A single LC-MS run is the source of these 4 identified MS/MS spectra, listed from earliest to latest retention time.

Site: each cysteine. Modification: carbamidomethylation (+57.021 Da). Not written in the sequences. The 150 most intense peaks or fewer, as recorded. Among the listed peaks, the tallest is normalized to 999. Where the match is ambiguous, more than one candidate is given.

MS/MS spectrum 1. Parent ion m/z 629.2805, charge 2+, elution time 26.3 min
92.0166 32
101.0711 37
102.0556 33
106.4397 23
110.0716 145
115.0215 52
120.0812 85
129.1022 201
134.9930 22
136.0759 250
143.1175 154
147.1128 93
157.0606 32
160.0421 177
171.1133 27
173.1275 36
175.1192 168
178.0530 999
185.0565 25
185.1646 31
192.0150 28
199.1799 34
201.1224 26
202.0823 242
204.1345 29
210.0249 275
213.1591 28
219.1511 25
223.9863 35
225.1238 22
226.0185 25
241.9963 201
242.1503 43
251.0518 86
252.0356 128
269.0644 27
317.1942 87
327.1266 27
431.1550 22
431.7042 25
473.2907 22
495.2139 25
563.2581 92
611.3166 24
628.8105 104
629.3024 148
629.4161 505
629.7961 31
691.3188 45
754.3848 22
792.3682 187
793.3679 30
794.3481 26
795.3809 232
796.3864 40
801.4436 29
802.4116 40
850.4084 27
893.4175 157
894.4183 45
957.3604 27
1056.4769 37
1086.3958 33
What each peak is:
ion	m/z
immonium Q	101.0711
immonium Y	136.0759
y1	175.1192
b2-NH3	185.0565
b2	202.0823
y3	317.1942
y5	563.2581
y6	691.3188
y7	792.3682
y7 M+1	793.3679
y8	893.4175
y8 M+1	894.4183
y9	1056.4769
Proposed peptide: SNYTTQMDAAR
P(correct): 0.99
Runners-up: none in contention
Precursor mass error: +0.7 ppm | Neutral mass: 1256.546 Da

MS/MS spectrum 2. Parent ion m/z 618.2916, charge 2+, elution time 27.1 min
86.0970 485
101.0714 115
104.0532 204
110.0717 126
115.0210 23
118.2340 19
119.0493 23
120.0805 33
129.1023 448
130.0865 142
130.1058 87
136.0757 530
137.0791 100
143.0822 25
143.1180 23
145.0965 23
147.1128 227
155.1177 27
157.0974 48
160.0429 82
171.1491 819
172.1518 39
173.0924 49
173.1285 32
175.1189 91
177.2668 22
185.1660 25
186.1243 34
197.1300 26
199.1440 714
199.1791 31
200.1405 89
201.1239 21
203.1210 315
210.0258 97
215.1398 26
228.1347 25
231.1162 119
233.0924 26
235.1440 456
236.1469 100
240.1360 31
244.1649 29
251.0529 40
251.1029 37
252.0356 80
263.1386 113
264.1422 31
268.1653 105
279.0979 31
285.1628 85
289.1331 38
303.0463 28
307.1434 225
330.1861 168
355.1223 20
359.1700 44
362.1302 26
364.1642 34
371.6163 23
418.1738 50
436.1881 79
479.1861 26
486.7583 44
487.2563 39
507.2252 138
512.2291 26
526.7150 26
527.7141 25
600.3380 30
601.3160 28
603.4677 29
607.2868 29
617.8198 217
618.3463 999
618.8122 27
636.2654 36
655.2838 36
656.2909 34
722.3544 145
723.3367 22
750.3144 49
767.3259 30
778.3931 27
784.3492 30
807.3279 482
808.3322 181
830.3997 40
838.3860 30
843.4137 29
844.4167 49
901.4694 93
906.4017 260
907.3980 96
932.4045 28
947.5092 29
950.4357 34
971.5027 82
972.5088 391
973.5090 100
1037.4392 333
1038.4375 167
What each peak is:
ion	m/z
immonium M	104.0532
y1-H2O	129.1023
y1-NH3	130.0865
y1-H2O M+1	130.1058
y1	147.1128
VG internal	157.0974
a2	171.1491
a2 M+1	172.1518
b2	199.1440
VM-CO internal	203.1210
VM internal	231.1162
y2-H2O	289.1331
y2	307.1434
b3	330.1861
y3-H2O	418.1738
y3	436.1881
y4	507.2252
y5	636.2654
y6	750.3144
y7	807.3279
y7 M+1	808.3322
y8	906.4017
y8 M+1	907.3980
y9	1037.4392
y9 M+1	1038.4375
Proposed peptide: VVMVGNEAECK
P(correct): 0.99
Runners-up: none in contention
Precursor mass error: +0.0 ppm | Neutral mass: 1234.569 Da

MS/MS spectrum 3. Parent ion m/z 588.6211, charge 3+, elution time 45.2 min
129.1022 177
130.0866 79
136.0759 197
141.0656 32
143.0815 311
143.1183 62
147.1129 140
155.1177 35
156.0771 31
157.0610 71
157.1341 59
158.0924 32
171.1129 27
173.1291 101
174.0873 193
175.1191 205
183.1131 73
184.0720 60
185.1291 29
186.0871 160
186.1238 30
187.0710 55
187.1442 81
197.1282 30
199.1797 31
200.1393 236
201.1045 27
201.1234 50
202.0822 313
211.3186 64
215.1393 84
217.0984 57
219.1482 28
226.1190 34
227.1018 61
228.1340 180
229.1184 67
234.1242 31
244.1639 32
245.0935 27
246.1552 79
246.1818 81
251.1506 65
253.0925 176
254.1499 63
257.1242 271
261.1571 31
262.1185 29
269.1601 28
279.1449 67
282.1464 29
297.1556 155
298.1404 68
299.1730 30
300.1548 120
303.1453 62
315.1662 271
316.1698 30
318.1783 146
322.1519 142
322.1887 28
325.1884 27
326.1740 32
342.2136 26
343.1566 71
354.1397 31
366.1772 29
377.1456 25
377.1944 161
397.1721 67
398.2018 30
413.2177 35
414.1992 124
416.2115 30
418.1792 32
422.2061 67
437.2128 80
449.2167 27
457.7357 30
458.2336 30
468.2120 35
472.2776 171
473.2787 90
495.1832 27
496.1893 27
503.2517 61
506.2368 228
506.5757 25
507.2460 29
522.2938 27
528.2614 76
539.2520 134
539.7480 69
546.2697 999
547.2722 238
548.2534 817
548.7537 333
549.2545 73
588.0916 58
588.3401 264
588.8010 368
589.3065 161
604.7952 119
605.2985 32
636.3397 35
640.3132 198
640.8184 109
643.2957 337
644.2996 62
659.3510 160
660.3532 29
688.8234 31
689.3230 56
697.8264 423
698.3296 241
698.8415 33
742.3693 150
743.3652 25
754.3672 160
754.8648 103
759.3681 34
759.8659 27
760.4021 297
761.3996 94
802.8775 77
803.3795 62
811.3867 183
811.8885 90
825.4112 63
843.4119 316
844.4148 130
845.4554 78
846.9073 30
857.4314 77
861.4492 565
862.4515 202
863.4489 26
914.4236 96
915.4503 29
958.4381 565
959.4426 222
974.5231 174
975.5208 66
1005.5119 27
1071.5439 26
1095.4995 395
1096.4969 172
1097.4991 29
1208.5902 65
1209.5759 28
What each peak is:
ion	m/z
b2	143.0815
AI-CO internal	157.1341
y1-NH3	158.0924
TV-CO internal	173.1291
y1	175.1191
TV-H2O internal	183.1131
AI internal	185.1291
AN internal	186.0871
DA internal	187.0710
NL-CO internal	200.1393
TV internal	201.1234
NL internal	228.1340
LD internal	229.1184
y2	246.1552
IH internal	251.1506
HD internal	253.0925
b3	257.1242
ANL internal	299.1730
LDA internal	300.1548
y5++	322.1519
AIH internal	322.1887
HDT internal	354.1397
IHD internal	366.1772
y3	377.1944
ANLD internal	414.1992
y7++	422.2061
DAIH internal	437.2128
b5-NH3	468.2120
y13+++	503.2517
y4	506.2368
y9++	548.2534
y9++ M+1	548.7537
y9++ M+2	549.2545
y10++	604.7952
y10++ M+1	605.2985
y11++	640.3132
y11++ M+1	640.8184
y5	643.2957
y5 M+1	644.2996
y12-H2O++	688.8234
y12++	697.8264
y12++ M+1	698.3296
y6	742.3693
y13++	754.3672
y13++ M+1	754.8648
y14-NH3++	802.8775
y14-NH3++ M+1	803.3795
y14++	811.3867
y14++ M+1	811.8885
y7	843.4119
y7 M+1	844.4148
y15++	846.9073
y8	958.4381
y8 M+1	959.4426
y9	1095.4995
y9 M+1	1096.4969
y9 M+2	1097.4991
y10	1208.5902
Proposed peptide: AANLDAIHDTVHEMAR
P(correct): 0.99
Runners-up: none in contention
Precursor mass error: -0.3 ppm | Neutral mass: 1762.841 Da
Probable second peptide in the scan: NSLTTLPMGGGK, charge 2, m/z 588.31; its peaks: y1 147.1129, b2 202.0822, y3 261.1571, b3 315.1662, y4 318.1783, b4 416.2115, y5 449.2167, y6 546.2697, y7 659.3510, y8 760.4021, y9 861.4492

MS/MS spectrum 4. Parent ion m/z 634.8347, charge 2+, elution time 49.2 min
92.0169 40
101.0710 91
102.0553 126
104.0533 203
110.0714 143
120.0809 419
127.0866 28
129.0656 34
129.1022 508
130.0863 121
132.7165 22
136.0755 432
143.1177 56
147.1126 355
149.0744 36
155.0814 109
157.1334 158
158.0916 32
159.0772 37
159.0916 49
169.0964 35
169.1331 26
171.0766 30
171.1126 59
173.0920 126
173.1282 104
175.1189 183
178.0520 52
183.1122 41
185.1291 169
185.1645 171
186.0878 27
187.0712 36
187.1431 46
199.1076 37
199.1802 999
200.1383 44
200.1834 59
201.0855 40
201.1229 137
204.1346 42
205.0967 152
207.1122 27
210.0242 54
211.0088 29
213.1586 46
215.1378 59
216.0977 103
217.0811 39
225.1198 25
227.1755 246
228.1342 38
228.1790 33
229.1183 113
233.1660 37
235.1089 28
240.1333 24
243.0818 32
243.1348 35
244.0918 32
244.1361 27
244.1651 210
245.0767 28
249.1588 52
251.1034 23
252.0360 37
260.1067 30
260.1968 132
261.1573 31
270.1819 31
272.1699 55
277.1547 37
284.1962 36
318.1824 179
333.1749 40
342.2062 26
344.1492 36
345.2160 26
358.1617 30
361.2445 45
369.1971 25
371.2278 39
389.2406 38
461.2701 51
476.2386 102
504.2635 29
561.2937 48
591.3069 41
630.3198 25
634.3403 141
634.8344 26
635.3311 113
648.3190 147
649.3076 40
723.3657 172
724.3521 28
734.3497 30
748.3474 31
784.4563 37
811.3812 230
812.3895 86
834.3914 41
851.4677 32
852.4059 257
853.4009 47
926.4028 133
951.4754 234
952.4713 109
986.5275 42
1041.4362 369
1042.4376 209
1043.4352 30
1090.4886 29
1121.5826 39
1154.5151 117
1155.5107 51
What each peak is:
ion	m/z
immonium E	102.0553
immonium F	120.0809
y1-H2O	129.1022
y1-NH3	130.0863
y1	147.1126
y2	204.1346
b2	205.0967
GIV internal	270.1819
b3	318.1824
y3	333.1749
y4	461.2701
y8++	476.2386
y10++	561.2937
y6	723.3657
y7-H2O	834.3914
y7	852.4059
y8	951.4754
y8 M+1	952.4713
y10	1121.5826
Proposed peptide: FGIVEFDKEGK
P(correct): 0.90
Runners-up: none in contention
Precursor mass error: +7.9 ppm | Neutral mass: 1267.655 Da

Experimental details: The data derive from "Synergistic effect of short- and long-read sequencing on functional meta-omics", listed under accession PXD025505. Proteins co-extracted from frozen feces (Qiagen AllPrep, APP buffer precipitation); 1 µg run into one SDS gel band, in-gel reduction, alkylation and trypsin digestion; nanoLC-MS/MS with a 120 min gradient on a Q Exactive HF, data-dependent top-10. Recorded for this sample: organism: human gut metagenome; material: feces; clinical group: healthy; extract: protein fraction from sequential DNA/RNA/protein extraction, in-gel tryptic digest. Digestion protease: trypsin. MS used: Q Exactive HF.